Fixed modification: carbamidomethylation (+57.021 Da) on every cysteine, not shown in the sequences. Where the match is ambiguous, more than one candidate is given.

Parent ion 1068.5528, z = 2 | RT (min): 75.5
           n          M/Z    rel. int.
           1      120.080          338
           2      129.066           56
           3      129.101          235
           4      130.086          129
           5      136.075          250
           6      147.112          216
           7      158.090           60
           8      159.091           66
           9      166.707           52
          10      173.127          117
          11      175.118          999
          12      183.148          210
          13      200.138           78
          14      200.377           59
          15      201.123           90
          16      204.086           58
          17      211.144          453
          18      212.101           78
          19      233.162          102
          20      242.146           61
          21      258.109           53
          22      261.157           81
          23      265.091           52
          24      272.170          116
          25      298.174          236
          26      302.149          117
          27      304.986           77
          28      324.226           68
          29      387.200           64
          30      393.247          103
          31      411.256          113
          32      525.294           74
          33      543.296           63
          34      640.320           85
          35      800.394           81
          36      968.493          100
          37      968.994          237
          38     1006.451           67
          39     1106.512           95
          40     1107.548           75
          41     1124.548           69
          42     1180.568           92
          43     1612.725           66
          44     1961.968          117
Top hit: SLPLIGFEVGPPEAGERPDR
Estimated probability: 90%
Modified residues: none; Cleavages seen: 9 of 19; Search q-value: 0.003; Protein: FYVE, RhoGEF and PH domain-containing protein 1 (Fgd1, P52734); Protein positions: 866-885; Taxon: Mus musculus
Assignments: 175.12 [y1] | 211.14 [internal-LP] | 120.08 [immonium F] | 298.17 [b3] | 183.15 [internal-LP-CO] | 1961.97 [b19] | 173.13 [a2] | 411.26 [b4] | 393.25 [b4-H2O] | 968.49 [y18^2] | 1106.51 [y10-NH3] | 1180.57 [y11] | 201.12 [b2] | 640.32 [y12^2] | 800.39 [y7] | 324.23 [internal-LPL] | 387.20 [y3] | 543.30 [y4] | 158.09 [y1-NH3] | 129.07 [internal-AG] | 258.11 [internal-EAG]

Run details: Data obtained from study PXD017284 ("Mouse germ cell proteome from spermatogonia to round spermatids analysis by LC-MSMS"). The sample was sourced from Mus musculus. Sample conditions: material: male germ cells; fraction: fraction 2. Peptides were generated by digestion with trypsin. Which instrument and fragmentation? Q Exactive HF and HCD.